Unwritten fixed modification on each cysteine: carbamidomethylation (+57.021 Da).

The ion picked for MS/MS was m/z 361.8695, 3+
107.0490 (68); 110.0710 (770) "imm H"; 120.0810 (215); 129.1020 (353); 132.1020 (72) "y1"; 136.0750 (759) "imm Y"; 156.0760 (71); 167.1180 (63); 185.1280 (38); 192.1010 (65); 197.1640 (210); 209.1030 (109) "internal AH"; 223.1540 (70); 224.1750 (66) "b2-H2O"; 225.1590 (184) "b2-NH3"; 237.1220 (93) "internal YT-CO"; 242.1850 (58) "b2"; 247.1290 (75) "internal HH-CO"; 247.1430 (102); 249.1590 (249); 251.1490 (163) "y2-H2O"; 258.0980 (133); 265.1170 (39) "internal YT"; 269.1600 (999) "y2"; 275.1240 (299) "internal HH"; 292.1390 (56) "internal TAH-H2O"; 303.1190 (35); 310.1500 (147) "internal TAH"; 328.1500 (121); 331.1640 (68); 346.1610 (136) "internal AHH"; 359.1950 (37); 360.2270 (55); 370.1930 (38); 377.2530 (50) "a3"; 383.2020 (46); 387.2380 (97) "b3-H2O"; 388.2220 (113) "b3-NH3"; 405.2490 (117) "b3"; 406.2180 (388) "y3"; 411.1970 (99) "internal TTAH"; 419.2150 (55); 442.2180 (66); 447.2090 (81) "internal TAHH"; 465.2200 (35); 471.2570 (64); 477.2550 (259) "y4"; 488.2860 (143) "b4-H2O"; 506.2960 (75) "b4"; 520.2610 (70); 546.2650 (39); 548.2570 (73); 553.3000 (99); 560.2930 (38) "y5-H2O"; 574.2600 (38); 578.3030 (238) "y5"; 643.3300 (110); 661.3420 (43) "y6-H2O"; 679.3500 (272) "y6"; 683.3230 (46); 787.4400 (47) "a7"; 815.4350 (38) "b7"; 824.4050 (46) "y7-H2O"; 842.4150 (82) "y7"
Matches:
#1 KLYTTAHHL (confidence 0.99)
Calculated mass: 1082.5873 Da
Precursor mass error: -0.6 ppm
Bonds covered: 7 of 8

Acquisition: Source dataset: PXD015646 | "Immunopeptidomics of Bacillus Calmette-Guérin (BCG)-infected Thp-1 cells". The study looks for mycobacterial peptides presented by HLA molecules on THP-1 macrophages infected with BCG, to find new tuberculosis vaccine antigens. HLA class I (W6/32) peptides were eluted from infected cells under several conditions (live or heat-killed BCG, with or without IFN-gamma plus anti-IL10, harvested at 1 or 7 days). Each sample was split into two HPLC fraction pools. Sample conditions: organism: Homo sapiens infected with Mycobacterium bovis BCG; strain: THP-1; material: macrophage-like cells (PMA-differentiated); treatment: infection with BCG-GFP; extract: HLA class I-bound peptides (W6/32 immunoprecipitation); fraction: pooled even HPLC fractions. The analysis was done without digesting the sample with a protease. Instrument = Orbitrap Fusion Lumos.